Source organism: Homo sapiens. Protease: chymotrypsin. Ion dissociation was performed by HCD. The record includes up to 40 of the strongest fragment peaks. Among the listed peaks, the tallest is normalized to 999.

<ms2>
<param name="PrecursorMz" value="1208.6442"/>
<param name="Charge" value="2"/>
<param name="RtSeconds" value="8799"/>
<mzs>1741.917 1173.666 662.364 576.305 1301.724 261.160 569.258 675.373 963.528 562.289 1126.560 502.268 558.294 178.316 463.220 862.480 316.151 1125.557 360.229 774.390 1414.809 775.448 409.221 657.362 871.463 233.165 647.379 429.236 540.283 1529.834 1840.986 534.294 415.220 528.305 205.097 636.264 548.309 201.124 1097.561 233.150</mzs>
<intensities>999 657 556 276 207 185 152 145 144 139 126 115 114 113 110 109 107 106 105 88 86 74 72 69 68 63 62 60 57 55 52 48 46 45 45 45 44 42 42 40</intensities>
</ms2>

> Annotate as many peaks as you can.
y3 (409.221), y6 (662.364), y7 (775.448), y8 (862.480), y9 (963.528), y11 (1173.666), y12 (1301.724), y13 (1414.809), y14 (1529.834), y16 (1741.917), y16++ (871.463), y17 (1840.986), b2 (261.160), b3 (360.229), b5 (576.305), b6 (675.373), b5-H2O (558.294), b6-H2O (657.362), b10-H2O (1097.561), a2 (233.165), a5 (548.309), a6 (647.379), internal VT (201.124), internal VTD (316.151), internal VTDV (415.220), internal FVTD (463.220), internal PDDIQ (569.258)

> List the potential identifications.
IFVTDVPDDIQPITSLPGVARY, probability 99%

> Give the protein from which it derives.
Delta-aminolevulinic acid dehydratase (ALAD, P13716), residues 35 to 56.

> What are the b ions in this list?
b2, b3, b5 and b6.

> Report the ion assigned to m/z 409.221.
m/z: 409.221 | Ion: y3 | Description: the last 3 residues (ARY), charge 1+

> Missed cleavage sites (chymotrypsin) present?
It contains 1, located after F2.